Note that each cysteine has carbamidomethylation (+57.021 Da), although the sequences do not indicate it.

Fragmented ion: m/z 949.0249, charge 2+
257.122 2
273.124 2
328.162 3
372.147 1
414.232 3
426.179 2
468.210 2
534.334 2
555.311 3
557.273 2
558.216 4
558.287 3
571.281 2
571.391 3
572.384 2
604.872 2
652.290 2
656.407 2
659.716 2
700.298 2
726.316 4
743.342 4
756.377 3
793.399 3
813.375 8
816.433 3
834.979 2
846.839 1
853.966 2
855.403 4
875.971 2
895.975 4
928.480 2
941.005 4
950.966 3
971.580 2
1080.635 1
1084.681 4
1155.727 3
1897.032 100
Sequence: DNAAADLAAISGQKPLITK
Est. probability: 0.90
Modifications: none; Calculated monoisotopic mass: 1896.0316 Da; Precursor error: +1.9 ppm; Bond coverage: 7 of 18; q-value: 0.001; Protein: Large ribosomal subunit protein uL5 (rplE, P62401); Location: 51-69; Neutral mass: 1896.035 Da; Order not fixed by the main ion series: D1-A4, A5-D6, L7-A8, S11-K14, P15-T18
What each peak is: 571.39 -> y5 | 971.58 -> y9 | 1084.68 -> y10 | 1155.73 -> y11 | 372.15 -> b4 | 558.22 -> b6 | 813.38 -> b9 | 875.97 -> b18^2+ | 534.33 -> y10-17^2+ | 604.87 -> y12-18^2+ | 816.43 -> b17-18^2+ | 273.12 -> a3 | 1897.03 -> precursor

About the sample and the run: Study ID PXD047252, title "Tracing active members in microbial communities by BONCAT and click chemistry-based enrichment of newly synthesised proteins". Species in the dataset: Saccharomyces cerevisiae and Escherichia coli str. K-12 substr. W3110. Sample details: extract: newly synthesised protein eluate (amino acid-blocked streptavidin beads). The enzyme used for digestion was trypsin. Data were collected on Bruker Daltonics timsTOF series.